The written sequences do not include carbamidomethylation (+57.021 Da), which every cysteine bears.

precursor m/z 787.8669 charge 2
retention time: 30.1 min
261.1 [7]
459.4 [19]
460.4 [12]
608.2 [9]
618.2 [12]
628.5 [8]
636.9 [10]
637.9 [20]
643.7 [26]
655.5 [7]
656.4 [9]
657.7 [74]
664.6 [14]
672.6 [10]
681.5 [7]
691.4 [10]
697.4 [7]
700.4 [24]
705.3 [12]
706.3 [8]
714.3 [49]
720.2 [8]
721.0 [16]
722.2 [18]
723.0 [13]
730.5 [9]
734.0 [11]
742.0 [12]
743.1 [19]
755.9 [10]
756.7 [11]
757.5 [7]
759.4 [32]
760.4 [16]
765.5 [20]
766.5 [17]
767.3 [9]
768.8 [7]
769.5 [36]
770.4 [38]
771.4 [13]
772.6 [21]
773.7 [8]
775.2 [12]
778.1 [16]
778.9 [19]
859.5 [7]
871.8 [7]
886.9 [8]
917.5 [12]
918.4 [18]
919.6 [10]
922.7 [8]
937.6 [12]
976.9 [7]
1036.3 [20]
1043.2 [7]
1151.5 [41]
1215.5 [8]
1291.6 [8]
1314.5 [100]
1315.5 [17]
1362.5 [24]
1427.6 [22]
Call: IVADEEEHIDYLE
Assignment confidence: 0.99
Elemental formula: C69H103N15O27 | Calculated mass: 1573.7148 Da | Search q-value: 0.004 | From protein: Bacterioferritin BfrA (bfr, P9WPQ9) | Organism: Mycobacterium tuberculosis | Measured neutral mass: 1573.719 Da | Peptide ends: one end was not made by the enzyme | Order not shown by the fragments: I1-V2, D4-E6, E7-I9
Peak identities: 261.1 (y2), 657.7 (b11++), 714.3 (b12++), 778.9 (prec-H2O++), 918.4 (y7), 919.6 (y7 isotope), 1036.3 (b9), 1151.5 (b10), 1291.6 (y10), 1314.5 (b11), 1315.5 (b11 isotope), 1362.5 (y11), 1427.6 (b12)

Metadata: Sample organism: Mycobacterium tuberculosis variant bovis BCG. The sample: strain: BCG; material: membrane vesicles; extract: SDS-PAGE in-gel tryptic digest. Enzyme used for proteolysis: trypsin. These spectra were measured on LTQ Orbitrap Velos Pro. MS2 resolution: low (0.5 m/z tolerance).